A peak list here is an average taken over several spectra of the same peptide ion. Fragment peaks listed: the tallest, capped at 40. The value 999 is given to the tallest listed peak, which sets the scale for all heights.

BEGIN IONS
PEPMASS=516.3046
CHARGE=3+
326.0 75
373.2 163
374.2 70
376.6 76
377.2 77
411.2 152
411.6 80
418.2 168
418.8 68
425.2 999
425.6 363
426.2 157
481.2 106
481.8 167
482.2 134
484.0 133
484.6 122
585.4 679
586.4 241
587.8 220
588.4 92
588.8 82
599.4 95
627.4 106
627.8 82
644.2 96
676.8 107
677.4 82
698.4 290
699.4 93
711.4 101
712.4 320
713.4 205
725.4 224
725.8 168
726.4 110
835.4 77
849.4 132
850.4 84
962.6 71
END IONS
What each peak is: y3 373.2, y5 585.4, y6 698.4, y7 835.4, y11++ 627.4, y12++ 676.8, y13++ 725.4, b6 599.4, b7 712.4, b8 849.4, b8++ 425.2, b9 962.6, b9++ 481.8, b11++ 587.8, b12++ 644.2, y7++ or b5-H2O 418.2, y5 M+1 586.4, y6 M+1 699.4, b8 M+1 850.4
Putative peptide: PPVAAYLHIPDIIK
Certainty: 0.99
Modifications: none
Formula: C75H119N17O18
Calculated monoisotopic mass: 1545.8919 Da
Cleavages seen: 9 of 13

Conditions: The material is from Danio rerio. The spectra were recorded with CID fragmentation. Fragment masses are of low resolution, good to about 0.5 m/z.